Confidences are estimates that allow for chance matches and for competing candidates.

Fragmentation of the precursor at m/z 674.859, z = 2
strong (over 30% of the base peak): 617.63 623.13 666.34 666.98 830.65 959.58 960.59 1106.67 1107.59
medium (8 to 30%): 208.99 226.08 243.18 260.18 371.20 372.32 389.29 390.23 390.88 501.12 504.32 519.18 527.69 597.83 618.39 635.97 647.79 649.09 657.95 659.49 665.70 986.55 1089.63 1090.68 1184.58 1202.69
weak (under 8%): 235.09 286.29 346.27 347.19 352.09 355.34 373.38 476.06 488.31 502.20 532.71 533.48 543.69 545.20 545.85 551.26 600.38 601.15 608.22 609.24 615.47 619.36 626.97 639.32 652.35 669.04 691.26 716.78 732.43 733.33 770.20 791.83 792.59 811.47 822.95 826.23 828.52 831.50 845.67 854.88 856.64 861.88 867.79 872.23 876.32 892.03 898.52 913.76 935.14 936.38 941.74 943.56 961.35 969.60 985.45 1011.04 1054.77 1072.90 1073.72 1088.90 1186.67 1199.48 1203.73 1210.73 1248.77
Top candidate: NKFENVLDEIK 0.99
Chemical formula: C60H97N15O20
Monoisotopic mass: 1347.7034 Da
Intensity explained: 51%
Bonds covered: 8 of 10
Observed mass: 1347.703 Da
Peak annotations: 226.08 b2-NH3, 243.18 b2, 260.18 y2, 389.29 y3, 504.32 y4, 600.38 y5-NH3, 617.63 y5, 666.34 precursor-H2O++, 732.43 b6, 828.52 b7-NH3, 830.65 y7, 831.50 y7 M+1, 845.67 b7, 943.56 b8-NH3, 959.58 y8, 960.59 b8, 1089.63 b9, 1090.68 b9 M+1, 1106.67 y9, 1107.59 y9 M+1, 1184.58 b10-H2O, 1202.69 b10, 1203.73 b10 M+1

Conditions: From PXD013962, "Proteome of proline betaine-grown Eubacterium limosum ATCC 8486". The sample derives from Eubacterium limosum. The sample: strain: ATCC 8486; material: cells; medium: defined medium with 50 mM proline betaine; treatment: growth substrate proline betaine. Proteolysis was carried out with trypsin. For these measurements the instrument was Orbitrap Fusion. Fragment masses are of low resolution, good to about 0.5 m/z.